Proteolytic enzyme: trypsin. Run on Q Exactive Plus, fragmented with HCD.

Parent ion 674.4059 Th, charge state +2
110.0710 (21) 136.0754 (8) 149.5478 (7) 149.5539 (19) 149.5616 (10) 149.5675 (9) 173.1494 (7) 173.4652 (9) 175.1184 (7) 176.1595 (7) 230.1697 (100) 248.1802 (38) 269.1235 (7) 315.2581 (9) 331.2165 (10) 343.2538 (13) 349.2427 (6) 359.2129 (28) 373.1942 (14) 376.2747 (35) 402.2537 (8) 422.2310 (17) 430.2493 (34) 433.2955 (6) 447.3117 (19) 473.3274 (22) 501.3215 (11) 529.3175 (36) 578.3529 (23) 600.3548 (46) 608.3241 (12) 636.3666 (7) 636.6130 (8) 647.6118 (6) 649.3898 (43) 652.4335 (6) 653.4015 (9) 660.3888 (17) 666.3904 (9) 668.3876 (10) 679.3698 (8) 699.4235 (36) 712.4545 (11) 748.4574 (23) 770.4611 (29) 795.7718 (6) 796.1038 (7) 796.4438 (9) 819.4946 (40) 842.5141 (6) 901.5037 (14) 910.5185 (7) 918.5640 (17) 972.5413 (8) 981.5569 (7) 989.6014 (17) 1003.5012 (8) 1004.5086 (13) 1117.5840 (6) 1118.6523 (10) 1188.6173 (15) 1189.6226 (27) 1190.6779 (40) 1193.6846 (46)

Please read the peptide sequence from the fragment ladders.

A neutral mass of 1346.797 Da follows from the precursor at m/z 674.4059 with charge 2+.

y ladder (C-terminus first), start = water + proton (19.018):
y1 376.2747: +357.2569 = K(+229.16)
y2 447.3117: +71.0370 = A
y3 578.3529: +131.0412 = M
y4 649.3898: +71.0369 = A
y5 748.4574: +99.0676 = V
y6 819.4946: +71.0372 = A
y7 918.5640: +99.0694 = V
y8 989.6014: +71.0374 = A
The gap from the last y ion to the whole peptide (MH+) is 358.20, which corresponds to E with the terminal +229.16

Take a proton (1.007) as the start and read the b series from the N-terminus:
b1 359.2129: +358.2056 = E with the terminal +229.16
b2 430.2493: +71.0364 = A
b3 529.3175: +99.0682 = V
b4 600.3548: +71.0373 = A
b5 699.4235: +99.0687 = V
b6 770.4611: +71.0376 = A
b7 901.5037: +131.0426 = M
b8 972.5413: +71.0376 = A
From the last b ion to the whole peptide (MH+, less water): 357.25 = K(+229.16)

The match is [+229.1629]-EAVAVAMAK[+229.1629] (calculated mass 1346.800 Da).

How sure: 99%
Peak labels: 230.1697 (whole tag) | 600.3548 (b4) | 649.3898 (y4) | 819.4946 (y6) | 529.3175 (b3) | 699.4235 (b5) | 376.2747 (y1) | 430.2493 (b2) | 770.4611 (b6) | 359.2129 (b1) | 748.4574 (y5) | 578.3529 (y3) | 447.3117 (y2) | 918.5640 (y7) | 989.6014 (y8) | 901.5037 (b7) | 501.3215 (a3) | 331.2165 (a1) | 972.5413 (b8) | 402.2537 (a2)